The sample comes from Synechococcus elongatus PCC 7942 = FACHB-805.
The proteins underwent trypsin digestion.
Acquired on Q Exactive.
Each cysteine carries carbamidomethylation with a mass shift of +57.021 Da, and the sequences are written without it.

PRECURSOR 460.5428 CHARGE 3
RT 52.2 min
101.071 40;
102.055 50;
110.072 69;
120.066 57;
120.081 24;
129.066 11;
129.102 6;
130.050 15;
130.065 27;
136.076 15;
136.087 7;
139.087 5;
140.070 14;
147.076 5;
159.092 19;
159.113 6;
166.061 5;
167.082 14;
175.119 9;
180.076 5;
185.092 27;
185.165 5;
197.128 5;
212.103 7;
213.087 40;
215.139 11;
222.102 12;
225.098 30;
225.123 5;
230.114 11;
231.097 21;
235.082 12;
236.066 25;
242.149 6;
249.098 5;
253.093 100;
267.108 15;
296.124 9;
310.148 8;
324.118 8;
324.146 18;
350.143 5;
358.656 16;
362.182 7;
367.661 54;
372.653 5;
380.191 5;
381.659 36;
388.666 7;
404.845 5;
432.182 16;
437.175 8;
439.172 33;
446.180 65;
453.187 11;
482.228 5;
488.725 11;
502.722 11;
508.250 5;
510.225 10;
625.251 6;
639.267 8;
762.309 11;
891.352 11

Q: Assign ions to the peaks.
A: 120.066 is y1 +T, 253.093 is b2 +DH, 439.172 is b3 +W, 625.251 is b4 +W, 762.309 is b5 +H, 381.659 is b5++, 891.352 is b6 +E, 446.180 is b6++, 502.722 is b7++ +L, 102.055 is y1-H2O, 230.114 is y2-H2O, 231.097 is y2-NH3, 235.082 is b2-H2O, 372.653 is b5-H2O++, 437.175 is b6-H2O++, 225.098 is a2, 242.149 is LQ internal, 249.098 is HE-H2O internal, 267.108 is HE internal, 324.146 is HW internal, 362.182 is HEL-H2O internal, 380.191 is HEL internal, 453.187 is WHE internal, 508.250 is HELQ internal, 510.225 is HWW internal, 639.267 is WWHE internal, 101.071 is immonium Q, 110.072 is immonium H, 159.092 is immonium W

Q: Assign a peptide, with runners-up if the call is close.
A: DHWWHELQQT [99%]

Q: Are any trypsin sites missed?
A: No.

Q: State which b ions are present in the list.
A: b2, b3, b4, b5, b6 and b7.

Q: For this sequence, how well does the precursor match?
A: Calc. m/z 460.5424, error +0.8 ppm.